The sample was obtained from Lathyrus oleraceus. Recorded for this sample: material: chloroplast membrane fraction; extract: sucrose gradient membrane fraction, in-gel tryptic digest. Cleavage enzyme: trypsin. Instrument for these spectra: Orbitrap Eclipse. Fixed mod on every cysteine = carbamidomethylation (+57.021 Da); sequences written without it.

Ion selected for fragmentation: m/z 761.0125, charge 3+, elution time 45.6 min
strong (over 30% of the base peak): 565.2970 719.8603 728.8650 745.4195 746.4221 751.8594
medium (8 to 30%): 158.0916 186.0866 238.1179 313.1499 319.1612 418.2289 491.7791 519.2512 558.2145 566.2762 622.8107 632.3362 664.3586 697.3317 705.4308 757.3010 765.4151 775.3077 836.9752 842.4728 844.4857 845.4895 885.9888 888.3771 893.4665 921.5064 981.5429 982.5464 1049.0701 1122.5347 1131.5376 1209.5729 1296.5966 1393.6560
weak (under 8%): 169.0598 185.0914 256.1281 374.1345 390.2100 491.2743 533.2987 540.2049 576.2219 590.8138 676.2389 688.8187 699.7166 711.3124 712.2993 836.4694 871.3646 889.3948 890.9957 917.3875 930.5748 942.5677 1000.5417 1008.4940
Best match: NADSTSPTNPSSNDQTVFVGDK
Estimated probability: 0.99
Formula: C93H145N27O40 | Source protein: Transmembrane protein (KIW84_060497, A0A9D4W0B2) | Protein positions: 55-76 | Organism: Pisum sativum | Precursor neutral mass: 2280.016 Da
Labelled peaks:
158.0916: a2
169.0598: b2-NH3
186.0866: b2
313.1499: int(PTN)
319.1612: y3
418.2289: y4
558.2145: b6-H2O
565.2970: y5
576.2219: b6
664.3586: y6
688.8187: y13-NH3²⁺
697.3317: y13²⁺
757.3010: b8-NH3
765.4151: y7
888.3771: b9
893.4665: y8
1008.4940: y9
1122.5347: y10
1209.5729: y11
1296.5966: y12
1393.6560: y13
Another precursor seems to contribute: EFDM(+15.99)HVIIETNR, charge 2, m/z 760.36; its peaks: y3 390.2100, y4 519.2512, y5 632.3362, b5 676.2389, y6 745.4195, b6 775.3077, y7 844.4857, y8 981.5429